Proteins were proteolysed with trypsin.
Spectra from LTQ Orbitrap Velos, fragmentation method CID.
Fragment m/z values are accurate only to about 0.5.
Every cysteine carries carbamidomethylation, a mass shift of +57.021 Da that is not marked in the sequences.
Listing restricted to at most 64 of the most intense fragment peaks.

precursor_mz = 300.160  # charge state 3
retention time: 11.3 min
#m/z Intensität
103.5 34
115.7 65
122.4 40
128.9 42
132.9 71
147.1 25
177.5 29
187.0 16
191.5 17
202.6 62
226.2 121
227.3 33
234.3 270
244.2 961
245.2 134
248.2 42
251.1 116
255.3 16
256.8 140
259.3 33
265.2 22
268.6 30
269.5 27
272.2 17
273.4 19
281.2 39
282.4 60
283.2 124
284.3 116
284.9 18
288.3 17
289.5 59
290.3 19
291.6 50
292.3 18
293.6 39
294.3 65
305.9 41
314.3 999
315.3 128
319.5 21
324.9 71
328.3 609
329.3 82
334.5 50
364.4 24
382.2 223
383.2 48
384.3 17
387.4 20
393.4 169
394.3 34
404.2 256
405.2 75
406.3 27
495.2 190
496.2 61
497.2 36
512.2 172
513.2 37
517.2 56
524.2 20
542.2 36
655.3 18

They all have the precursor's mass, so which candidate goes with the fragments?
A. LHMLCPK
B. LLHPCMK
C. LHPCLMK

Best fit: A
Matched b and y ion counts: 16 for A, 5 for B and 4 for C.

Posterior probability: 0.99
Ion assignments:
y(1) 147.1
y(2)-H2O 226.2
y(2) 244.2
b(4)²⁺ 248.2
b(2) 251.1
y(4)²⁺ 259.3
b(5)²⁺ 328.3
b(3) 382.2
b(3)+i 383.2
y(6)²⁺ 393.4
y(3) 404.2
y(3)+i 405.2
b(4) 495.2
b(4)+i 496.2
y(4) 517.2
b(5) 655.3